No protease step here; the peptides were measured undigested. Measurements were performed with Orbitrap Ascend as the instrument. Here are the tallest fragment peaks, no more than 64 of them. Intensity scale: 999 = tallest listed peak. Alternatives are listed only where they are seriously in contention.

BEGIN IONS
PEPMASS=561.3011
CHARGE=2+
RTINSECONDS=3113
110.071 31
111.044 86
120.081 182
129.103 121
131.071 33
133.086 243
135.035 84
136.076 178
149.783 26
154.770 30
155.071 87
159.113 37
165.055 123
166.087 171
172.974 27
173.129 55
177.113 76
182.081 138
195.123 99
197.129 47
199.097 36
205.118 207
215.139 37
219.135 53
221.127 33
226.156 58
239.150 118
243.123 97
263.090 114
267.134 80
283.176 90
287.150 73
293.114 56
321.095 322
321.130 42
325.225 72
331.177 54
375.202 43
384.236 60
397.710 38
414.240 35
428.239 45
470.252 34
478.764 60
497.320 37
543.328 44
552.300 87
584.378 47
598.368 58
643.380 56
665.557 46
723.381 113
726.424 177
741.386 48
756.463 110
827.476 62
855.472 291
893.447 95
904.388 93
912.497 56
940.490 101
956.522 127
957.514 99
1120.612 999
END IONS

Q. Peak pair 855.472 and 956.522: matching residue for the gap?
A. The two peaks differ by 101.050; this matches threonine (T), residue mass 101.048.

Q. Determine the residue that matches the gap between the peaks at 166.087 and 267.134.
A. Difference 101.047, in line with threonine (T) (residue mass 101.048).

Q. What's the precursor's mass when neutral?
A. 1120.588 Da, i.e. (m/z − 1.00728) × 2.

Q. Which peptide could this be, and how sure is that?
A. VQRITQETF (0.99)

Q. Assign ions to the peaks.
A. 166.087: y1, 267.134: y2, 384.236: b3, 497.320: b4, 598.368: b5, 726.424: b6, 855.472: b7, 428.239: b7 2+, 956.522: b8, 478.764: b8 2+, 470.252: b8-NH3 2+, 827.476: a7, 552.300: p-H2O 2+, 120.081: imm(F)

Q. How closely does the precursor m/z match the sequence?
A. The calculated m/z equals 561.3011; accordingly, the error equals 0.0 ppm.

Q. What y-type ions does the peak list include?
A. y1 and y2.